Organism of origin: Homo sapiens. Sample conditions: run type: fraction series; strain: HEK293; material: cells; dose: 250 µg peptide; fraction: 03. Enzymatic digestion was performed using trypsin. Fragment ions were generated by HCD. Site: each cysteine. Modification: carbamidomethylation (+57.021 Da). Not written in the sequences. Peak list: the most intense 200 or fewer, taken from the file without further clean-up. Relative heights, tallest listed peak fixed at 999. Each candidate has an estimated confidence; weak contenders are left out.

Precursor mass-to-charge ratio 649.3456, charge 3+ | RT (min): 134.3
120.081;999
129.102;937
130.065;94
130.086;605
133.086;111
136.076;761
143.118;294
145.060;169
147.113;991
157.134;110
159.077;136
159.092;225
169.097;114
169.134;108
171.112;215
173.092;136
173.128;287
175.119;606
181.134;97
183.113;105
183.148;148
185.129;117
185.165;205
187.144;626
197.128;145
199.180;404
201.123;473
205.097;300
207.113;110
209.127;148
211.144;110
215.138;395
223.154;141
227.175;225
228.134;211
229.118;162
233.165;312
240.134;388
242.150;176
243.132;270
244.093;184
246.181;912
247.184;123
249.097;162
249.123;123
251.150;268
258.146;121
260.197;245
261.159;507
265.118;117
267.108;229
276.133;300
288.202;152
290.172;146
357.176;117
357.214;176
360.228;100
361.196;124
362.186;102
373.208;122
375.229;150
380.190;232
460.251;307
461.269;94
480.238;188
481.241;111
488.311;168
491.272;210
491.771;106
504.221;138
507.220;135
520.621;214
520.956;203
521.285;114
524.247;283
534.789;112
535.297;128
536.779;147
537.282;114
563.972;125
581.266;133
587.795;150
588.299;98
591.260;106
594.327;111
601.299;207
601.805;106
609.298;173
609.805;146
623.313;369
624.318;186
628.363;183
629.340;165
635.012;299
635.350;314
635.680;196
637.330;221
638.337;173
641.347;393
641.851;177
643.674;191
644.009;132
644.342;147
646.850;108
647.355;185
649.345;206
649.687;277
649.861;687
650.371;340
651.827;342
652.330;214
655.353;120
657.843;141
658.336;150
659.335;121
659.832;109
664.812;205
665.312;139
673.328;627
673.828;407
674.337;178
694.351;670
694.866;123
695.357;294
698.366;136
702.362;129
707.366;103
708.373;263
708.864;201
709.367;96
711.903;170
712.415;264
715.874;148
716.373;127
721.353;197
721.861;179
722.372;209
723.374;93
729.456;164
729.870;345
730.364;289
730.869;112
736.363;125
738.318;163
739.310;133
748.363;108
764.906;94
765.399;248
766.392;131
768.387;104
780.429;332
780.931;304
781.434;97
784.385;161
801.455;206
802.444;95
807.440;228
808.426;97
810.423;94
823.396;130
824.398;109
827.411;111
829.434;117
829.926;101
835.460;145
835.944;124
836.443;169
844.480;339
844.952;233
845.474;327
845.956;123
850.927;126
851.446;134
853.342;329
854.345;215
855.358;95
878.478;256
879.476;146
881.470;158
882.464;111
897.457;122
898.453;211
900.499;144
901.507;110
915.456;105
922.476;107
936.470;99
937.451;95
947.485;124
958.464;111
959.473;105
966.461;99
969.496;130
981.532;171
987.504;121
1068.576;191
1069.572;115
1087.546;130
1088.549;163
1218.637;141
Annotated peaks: 147.11 is y1, 246.18 is y2, 375.23 is y3, 488.31 is y4, 729.46 is y6, 844.48 is y7, 981.53 is y8, 491.27 is y8++, 1068.58 is y9, 534.79 is y9++, 655.35 is y11++, 711.90 is y12++, 780.43 is y13++, 520.62 is y13+++, 844.95 is y14++, 145.06 is b1, 258.15 is b2, 524.25 is b4, 637.33 is b5, 765.40 is b6, 878.48 is b7, 609.30 is b10++, 673.33 is b11++, 729.87 is b12++, 850.93 is b14++, 129.10 is y1-H2O, 130.09 is y1-NH3, 357.21 is y3-H2O, 712.42 is y6-NH3, 646.85 is y11-NH3++, 835.94 is y14-H2O++, 836.44 is y14-NH3++, 240.13 is b2-H2O, 748.36 is b6-NH3, 947.49 is b8-H2O, 664.81 is b11-NH3++, 721.35 is b12-NH3++, 643.67 is precursor-NH3+++, 649.35 is precursor+++, 357.18 is int. DQL, 362.19 is int. LEH-H2O, 380.19 is int. LEH, 247.18 is y2 13C, 491.77 is y8++ 13C, 520.96 is y13+++ 13C, 609.81 is b10++ 13C, 638.34 is b5 13C, 644.01 is precursor-NH3+++ 13C, 644.34 is precursor-NH3+++ 13C2, 665.31 is b11-NH3++ 13C, 673.83 is b11++ 13C, 780.93 is y13++ 13C, 781.43 is y13++ 13C2, 879.48 is b7 13C, 1069.57 is y9 13C
Plausible peptides: {"[+43.0058]-TLEHLQLSHDQLLEVK": "very high, 99%"}
PTMs: carbamylation on the N-terminus
Monoisotopic mass: 1945.0269 Da
Bonds covered: 15 of 15
Protein: Hexokinase-2 (HK2, P52789)
Protein positions: 473-488
Order not fixed by the main ion series: none